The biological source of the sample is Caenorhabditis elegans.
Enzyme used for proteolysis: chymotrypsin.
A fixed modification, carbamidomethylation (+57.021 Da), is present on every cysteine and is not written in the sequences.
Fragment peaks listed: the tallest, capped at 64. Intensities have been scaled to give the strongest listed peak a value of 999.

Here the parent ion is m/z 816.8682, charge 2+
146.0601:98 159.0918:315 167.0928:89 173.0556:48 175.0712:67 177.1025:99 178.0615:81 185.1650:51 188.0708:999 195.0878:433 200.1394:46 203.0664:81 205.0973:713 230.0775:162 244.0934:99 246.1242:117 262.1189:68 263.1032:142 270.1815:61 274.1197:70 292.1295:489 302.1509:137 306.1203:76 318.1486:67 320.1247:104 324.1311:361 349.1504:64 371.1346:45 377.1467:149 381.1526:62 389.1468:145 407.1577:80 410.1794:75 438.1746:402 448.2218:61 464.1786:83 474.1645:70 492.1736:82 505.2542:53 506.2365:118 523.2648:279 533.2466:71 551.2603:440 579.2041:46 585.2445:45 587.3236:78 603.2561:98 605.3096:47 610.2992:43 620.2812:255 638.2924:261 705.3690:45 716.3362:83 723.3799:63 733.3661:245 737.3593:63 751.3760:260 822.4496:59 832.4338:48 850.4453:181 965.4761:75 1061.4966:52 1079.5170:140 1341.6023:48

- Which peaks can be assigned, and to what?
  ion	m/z
imm(W)	159.0918
a2	167.0928
int. DG	173.0556
int. DS-CO	175.0712
b2	195.0878
int. DS	203.0664
y1	205.0973
int. DGG	230.0775
int. EN	244.0934
int. GGF	262.1189
int. FD	263.1032
y2-H2O	274.1197
y2	292.1295
b3-H2O	306.1203
int. GFD	320.1247
b3	324.1311
int. DGGF	377.1467
int. HEN	381.1526
y3-H2O	389.1468
y3	407.1577
a4	410.1794
b4	438.1746
a5	523.2648
b5-H2O	533.2466
b5	551.2603
a6	610.2992
b6-H2O	620.2812
b6	638.2924
a7	723.3799
b7-H2O	733.3661
b7	751.3760
a8	822.4496
b8-H2O	832.4338
b8	850.4453
b9	965.4761
b11-H2O	1061.4966
b11	1079.5170
b13	1341.6023

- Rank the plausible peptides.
  GHENISLVDGGFDSW, 99%

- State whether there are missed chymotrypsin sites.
  Yes, 2; the enzyme did not cut after L7 and F12.

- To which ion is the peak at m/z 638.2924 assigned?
  m/z 638.2924: b6, the first 6 residues (GHENIS), charge 1+.